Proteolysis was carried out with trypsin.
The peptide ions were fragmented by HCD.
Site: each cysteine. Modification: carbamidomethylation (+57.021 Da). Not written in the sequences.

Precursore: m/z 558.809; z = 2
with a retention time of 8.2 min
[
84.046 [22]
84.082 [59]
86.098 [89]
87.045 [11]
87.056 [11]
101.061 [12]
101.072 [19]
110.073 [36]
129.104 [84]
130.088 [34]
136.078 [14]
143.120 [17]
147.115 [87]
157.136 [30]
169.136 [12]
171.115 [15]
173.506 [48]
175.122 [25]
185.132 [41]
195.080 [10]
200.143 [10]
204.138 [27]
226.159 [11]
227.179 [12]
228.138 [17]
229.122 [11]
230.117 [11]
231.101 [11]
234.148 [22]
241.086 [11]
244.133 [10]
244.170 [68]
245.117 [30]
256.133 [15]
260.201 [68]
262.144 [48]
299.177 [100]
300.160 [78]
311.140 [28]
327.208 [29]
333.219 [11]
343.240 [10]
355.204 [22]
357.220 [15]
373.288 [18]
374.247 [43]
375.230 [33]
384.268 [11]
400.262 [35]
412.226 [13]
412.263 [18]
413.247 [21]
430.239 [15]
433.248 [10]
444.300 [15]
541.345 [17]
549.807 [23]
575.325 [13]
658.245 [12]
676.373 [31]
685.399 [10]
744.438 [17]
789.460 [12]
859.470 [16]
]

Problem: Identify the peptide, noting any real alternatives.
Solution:
- QAQLTAATNAK 0.99

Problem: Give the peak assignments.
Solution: 147.115 is y1; 433.248 is y4; 575.325 is y6; 676.373 is y7; 789.460 is y8; 129.104 is y1-H2O; 130.088 is y1-NH3; 200.143 is y2-H2O; 244.133 is y5-NH3^2+; 311.140 is b3-NH3; 101.072 is a1; 549.807 is precursor-H2O^2+; 357.220 is int LTAA; 84.046 is immonium Q-NH3; 84.082 is immonium K-NH3; 86.098 is immonium L/I; 87.056 is immonium N

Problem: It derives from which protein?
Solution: Pyruvate decarboxylase isozyme 2 (PDC5, P16467), residues 552 to 562 (other genes whose proteins hold it: 1).

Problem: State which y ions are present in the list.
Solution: y1, y4, y6, y7 and y8.

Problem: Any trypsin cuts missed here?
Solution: No missed cleavages.

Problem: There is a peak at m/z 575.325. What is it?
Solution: m/z 575.325 = y6; the last 6 residues (AATNAK), charge 1+.